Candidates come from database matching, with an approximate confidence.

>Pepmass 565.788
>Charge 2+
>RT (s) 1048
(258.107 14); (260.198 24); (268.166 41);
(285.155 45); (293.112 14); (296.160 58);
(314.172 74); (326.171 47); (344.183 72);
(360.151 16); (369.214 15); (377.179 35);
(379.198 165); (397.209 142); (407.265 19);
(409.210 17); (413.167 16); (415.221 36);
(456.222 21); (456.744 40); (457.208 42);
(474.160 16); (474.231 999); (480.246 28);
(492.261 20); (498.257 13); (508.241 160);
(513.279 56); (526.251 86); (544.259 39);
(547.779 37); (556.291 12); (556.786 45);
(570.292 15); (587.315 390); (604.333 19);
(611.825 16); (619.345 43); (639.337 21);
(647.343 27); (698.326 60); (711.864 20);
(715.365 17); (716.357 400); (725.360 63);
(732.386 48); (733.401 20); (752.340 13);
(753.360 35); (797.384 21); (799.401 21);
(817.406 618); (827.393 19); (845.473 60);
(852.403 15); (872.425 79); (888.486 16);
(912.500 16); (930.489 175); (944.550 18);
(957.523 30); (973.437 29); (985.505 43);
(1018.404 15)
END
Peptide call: EALTEIPSDR, probability 0.99
Elemental formula: C47H79N13O19 | Calculated monoisotopic mass: 1129.5615 Da | Share of listed intensity explained: 72% | Protein: Polyketide synthase type I (MXAN_4300, Q1D4E8) | Residues: 68-77 | Species: Myxococcus xanthus | Observed mass: 1129.561 Da
Fragment assignments: y3 at 377.18, y4 at 474.23, y5 at 587.32, y6 at 716.36, y7 at 817.41, y7²⁺ at 409.21, y8 at 930.49, b3 at 314.17, b4 at 415.22, b5 at 544.26, y3-NH3 at 360.15, y4-H2O at 456.22, y4-NH3 at 457.21, y5-NH3 at 570.29, y5-H2O²⁺ at 285.16, y7-H2O at 799.40, y8-H2O²⁺ at 456.74, y9-H2O²⁺ at 492.26, b3-H2O at 296.16, b4-H2O at 397.21, b5-H2O at 526.25, b6-H2O at 639.34, precursor-H2O²⁺ at 556.79, internal-LTE-H2O at 326.17, internal-LTE at 344.18

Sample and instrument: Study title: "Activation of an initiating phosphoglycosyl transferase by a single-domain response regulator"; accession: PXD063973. Organism: Myxococcus xanthus DK 1622. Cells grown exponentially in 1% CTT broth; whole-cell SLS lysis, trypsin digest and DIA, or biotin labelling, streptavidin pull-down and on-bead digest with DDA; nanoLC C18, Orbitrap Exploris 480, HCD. Proteins were digested with trypsin. Fragmentation was carried out by HCD, with Orbitrap Exploris 480 as the instrument.